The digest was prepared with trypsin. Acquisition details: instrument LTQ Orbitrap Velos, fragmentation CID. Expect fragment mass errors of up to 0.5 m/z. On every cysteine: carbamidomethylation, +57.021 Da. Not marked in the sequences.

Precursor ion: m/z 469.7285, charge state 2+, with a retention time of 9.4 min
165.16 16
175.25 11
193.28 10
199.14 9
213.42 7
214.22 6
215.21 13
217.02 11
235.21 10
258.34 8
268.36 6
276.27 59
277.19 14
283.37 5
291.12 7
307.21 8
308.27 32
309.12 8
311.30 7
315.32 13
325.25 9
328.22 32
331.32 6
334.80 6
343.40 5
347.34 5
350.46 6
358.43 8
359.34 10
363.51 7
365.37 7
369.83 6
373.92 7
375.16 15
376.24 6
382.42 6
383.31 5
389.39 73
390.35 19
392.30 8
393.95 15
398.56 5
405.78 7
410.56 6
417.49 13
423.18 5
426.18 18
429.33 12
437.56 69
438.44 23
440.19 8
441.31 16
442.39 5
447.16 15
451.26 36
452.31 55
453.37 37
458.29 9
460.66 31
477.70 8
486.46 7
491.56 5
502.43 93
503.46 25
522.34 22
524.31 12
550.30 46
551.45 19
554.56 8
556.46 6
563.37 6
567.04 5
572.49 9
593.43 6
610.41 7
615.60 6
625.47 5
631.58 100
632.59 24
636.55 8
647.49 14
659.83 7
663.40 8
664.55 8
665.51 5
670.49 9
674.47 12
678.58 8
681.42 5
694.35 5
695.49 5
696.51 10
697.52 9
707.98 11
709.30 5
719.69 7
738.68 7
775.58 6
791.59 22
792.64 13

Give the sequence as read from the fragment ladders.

A neutral mass of 937.442 Da follows from the precursor at m/z 469.7285 with charge 2+.

For the y series, read from the C-terminus and start from water plus a proton (19.018):
y1 175.25: +156.23 = R
y2 276.27: +101.02 = T
y3 389.39: +113.12 = L/I
y4 502.43: +113.04 = L/I
y5 631.58: +129.15 = E
y6 791.59: +160.01 = C(+57.02)
Mass difference, last y ion to MH+: 146.86 = tentatively F, or M(+15.99)

The b ions, taken from the N-terminus, build up from a proton (1.007):
b2 308.27: +307.26 = perhaps C(+57.02) + F, or C(+57.02) + M(+15.99) (order unknown)
b4 550.30: +242.03 = perhaps E + L/I, or K/Q + N (order unknown)
b5 663.40: +113.10 = L/I
Taking water and the last b ion from MH+ leaves 257.04 = perhaps A + W, or C(+57.02) + P, or E + K/Q, or R + T (order unknown)

Sequence with mass gaps: <146.86>CELLTR. I and L are not distinguished.

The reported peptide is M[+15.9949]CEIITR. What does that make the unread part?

146.86 = M[+15.9949] (calculated 147.035)
The peptide's calculated mass is 937.436 Da.

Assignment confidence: secure
Annotation: y1 175.25, y2-H2O 258.34, y2 276.27, b2 308.27, y3 389.39, y3 isotope 390.35, parent-H2O 2+ 460.66, y4 502.43, y4 isotope 503.46, b4 550.30, b4 isotope 551.45, y5 631.58, y5 isotope 632.59, b5 663.40, y6 791.59, y6 isotope 792.64